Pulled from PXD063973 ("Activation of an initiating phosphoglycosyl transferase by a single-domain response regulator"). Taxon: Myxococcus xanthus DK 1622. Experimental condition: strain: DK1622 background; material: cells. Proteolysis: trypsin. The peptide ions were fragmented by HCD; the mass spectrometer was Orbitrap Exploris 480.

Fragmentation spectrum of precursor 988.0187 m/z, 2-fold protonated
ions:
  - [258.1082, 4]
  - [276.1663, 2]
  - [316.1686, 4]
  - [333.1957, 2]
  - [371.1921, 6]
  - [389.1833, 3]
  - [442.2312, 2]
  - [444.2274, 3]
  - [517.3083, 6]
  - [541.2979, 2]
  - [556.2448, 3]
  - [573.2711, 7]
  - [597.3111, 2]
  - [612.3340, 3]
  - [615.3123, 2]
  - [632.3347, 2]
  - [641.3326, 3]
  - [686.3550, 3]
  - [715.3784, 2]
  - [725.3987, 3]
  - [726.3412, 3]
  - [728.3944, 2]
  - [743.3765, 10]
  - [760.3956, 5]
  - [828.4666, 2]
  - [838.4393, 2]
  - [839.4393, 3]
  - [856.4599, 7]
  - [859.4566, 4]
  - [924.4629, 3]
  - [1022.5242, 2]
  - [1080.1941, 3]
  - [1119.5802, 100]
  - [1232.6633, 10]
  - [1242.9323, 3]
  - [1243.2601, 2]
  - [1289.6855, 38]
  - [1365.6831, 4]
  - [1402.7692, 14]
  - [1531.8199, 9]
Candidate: MALQELGLPYVQDAAVTR (confidence 0.99)
Molecular formula: C87H143N23O27S; Calculated monoisotopic mass: 1974.0244 Da; Mass error: -0.8 ppm; Matched intensity: 87%; Cleavages seen: 12 of 17; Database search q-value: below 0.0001; Source protein: Heat shock protein 70 family protein (MXAN_5323, Q1D1K0); Position in protein: 352-369; Measured neutral mass: 1974.023 Da; Order not fixed by the main ion series: M1-L3, A14-V16, T17-R18
Matched peaks: 258.11 internal QE, 276.17 y2, 316.17 b3, 371.19 internal LQE, 442.23 internal ALQE, 444.23 b4, 517.31 y5, 556.24 b5-NH3, 573.27 b5, 615.31 y6-NH3, 632.33 y6, 686.36 b6, 715.38 a7, 743.38 b7, 760.40 y7, 828.47 a8, 839.44 b8-NH3, 856.46 b8, 859.46 y8, 1022.52 y9, 1119.58 y10, 1232.66 y11, 1289.69 y12, 1402.77 y13, 1531.82 y14